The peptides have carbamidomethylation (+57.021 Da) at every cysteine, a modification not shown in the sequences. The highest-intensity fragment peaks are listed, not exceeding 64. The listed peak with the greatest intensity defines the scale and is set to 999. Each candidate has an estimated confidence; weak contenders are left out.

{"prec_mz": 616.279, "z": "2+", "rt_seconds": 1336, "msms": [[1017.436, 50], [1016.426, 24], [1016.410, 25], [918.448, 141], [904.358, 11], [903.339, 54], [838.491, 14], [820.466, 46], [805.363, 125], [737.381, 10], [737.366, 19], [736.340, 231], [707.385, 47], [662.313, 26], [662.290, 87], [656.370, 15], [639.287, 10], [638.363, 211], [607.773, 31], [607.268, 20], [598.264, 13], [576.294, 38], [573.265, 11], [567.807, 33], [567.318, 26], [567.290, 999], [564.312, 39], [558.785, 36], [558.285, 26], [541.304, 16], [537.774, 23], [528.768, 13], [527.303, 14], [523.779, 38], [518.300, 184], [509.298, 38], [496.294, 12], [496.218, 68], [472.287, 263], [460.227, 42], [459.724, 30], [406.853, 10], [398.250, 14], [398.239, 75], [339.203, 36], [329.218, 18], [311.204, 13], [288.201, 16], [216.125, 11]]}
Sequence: SKLS[+79.9663]PS[+79.9663]PSLR (0.99)
PTMs: phosphorylation on S4 and phosphorylation on S6; Molecular formula: C46H84N14O21P2; Monoisotopic mass: 1230.5411 Da; Explained intensity: 74%; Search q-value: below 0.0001; Organism: Homo sapiens; Neutral mass: 1230.543 Da
Fragment matches: parent-H3PO4^2 at 567.290, y4 at 472.287, y6 at 736.340, y6-H3PO4 at 638.363, y8-H3PO4 at 918.448, y7-H3PO4 at 805.363, b6-H3PO4 at 662.290, b4-H3PO4 at 398.239, b4 at 496.218, y7 at 903.339, y9-H3PO4^2 at 523.779, parent-NH3^2 at 607.773, y8-H3PO4^2 at 459.724, y8 at 1016.426, parent-H2O^2 at 607.268, b3 at 329.218, y5-H3PO4 at 541.304, y2 at 288.201, b3-H2O at 311.204, y5 at 639.287

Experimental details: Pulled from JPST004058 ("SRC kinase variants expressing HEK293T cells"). The specimen is from Homo sapiens. Recorded for this sample: strain: HEK293T; material: cell lysate; extract: TiO2 phosphopeptide enrichment. Proteolysis was carried out with trypsin.